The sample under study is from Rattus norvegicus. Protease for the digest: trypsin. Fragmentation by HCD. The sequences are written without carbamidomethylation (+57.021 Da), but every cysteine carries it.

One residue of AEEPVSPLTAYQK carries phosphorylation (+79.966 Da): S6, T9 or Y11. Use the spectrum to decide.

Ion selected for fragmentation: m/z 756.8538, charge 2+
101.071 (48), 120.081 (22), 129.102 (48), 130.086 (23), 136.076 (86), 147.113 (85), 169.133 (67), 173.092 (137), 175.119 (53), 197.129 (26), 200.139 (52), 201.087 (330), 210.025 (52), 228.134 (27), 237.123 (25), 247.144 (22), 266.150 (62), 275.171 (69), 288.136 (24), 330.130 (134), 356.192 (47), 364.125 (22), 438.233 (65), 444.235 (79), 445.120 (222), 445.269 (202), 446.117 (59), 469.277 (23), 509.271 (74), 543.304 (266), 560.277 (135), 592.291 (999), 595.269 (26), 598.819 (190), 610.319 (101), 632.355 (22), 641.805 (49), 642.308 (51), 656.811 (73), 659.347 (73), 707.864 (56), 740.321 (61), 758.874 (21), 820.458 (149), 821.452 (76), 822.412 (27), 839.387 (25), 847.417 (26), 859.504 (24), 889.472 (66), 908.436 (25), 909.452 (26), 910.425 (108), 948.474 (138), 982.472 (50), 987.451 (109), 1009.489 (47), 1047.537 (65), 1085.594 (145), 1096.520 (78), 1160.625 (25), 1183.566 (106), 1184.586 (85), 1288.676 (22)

Ion(s) y5+ at 610.319 and y7+ at 820.458: match for S6, no match for T9. y4+ at 509.271, y5+ at 610.319 and y7+ at 820.458 can be explained by S6 but not by Y11. The peptide is AEEPVS(ph)PLTAYQK; the site is S6.

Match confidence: 0.99
Marked peaks:
- 147.113: y1+ +K
- 275.171: y2+ +Q
- 438.233: y3+ +Y
- 509.271: y4+ +A
- 610.319: y5+ +T
- 820.458: y7+ +PL
- 987.451: y8+ +S(ph)
- 1183.566: y10+ +PV
- 592.291: y10++
- 656.811: y11++ +E
- 201.087: b2+ +AE
- 330.130: b3+ +E
- 129.102: y1-H2O+
- 130.086: y1-NH3+
- 889.472: y8-H3PO4+
- 1085.594: y10-H3PO4+
- 543.304: y10-H3PO4++
- 595.269: b6-H3PO4+
- 173.092: a2+
- 707.864: precursor-H3PO4++
- 169.133: PV-CO internal
- 197.129: PV internal
- 364.125: PVS(ph) internal
- 101.071: imm. Q
- 136.076: imm. Y